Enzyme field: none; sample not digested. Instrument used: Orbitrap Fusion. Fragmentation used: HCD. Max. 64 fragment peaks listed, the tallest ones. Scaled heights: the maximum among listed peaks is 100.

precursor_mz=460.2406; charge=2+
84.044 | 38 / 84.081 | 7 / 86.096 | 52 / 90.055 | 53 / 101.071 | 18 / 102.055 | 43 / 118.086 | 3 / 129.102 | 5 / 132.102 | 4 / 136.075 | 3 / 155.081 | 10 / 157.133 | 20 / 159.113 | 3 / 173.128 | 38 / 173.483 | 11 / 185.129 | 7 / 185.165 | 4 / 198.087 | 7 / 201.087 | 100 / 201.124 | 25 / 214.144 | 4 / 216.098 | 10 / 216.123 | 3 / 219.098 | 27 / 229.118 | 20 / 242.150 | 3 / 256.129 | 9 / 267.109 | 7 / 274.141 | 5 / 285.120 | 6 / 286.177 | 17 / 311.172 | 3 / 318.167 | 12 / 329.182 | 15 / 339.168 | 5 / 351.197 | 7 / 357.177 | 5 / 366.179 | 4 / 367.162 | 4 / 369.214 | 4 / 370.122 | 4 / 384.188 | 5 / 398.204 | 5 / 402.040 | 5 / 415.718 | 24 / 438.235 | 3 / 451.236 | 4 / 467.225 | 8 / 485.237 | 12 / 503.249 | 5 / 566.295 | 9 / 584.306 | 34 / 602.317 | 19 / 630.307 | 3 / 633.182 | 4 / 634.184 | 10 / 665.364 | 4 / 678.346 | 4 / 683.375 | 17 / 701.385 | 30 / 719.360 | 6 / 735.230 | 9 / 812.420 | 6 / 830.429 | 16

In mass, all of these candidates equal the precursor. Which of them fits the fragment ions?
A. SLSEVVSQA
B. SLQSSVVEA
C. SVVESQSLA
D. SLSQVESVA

The peptide is SLQSSVVEA (B).

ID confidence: 99%
Peak labels:
| m/z | ion |
|---|---|
| 201.09 | y2-H2O |
| 90.06 | y1 |
| 86.10 | L/I immonium |
| 102.06 | E immonium |
| 84.04 | E-H2O immonium |
| 173.13 | a2 |
| 584.31 | b6-H2O |
| 701.39 | b7 |
| 219.10 | y2 |
| 201.12 | b2 |
| 229.12 | internal VE |
| 602.32 | b6 |
| 101.07 | Q immonium |
| 286.18 | internal SVV |
| 683.38 | b7-H2O |
| 830.43 | b8 |
| 329.18 | b3 |
| 485.24 | b5-H2O |
| 318.17 | y3 |
| 216.10 | internal QS |
| 256.13 | internal SSV-H2O |
| 198.09 | internal QS-H2O |
| 719.36 | y7 |
| 812.42 | b8-H2O |
| 274.14 | internal SSV |
| 503.25 | b5 |
| 398.20 | b4-H2O |
| 451.24 | precursor-H2O++ |
| 242.15 | internal LQ |
| 311.17 | b3-H2O |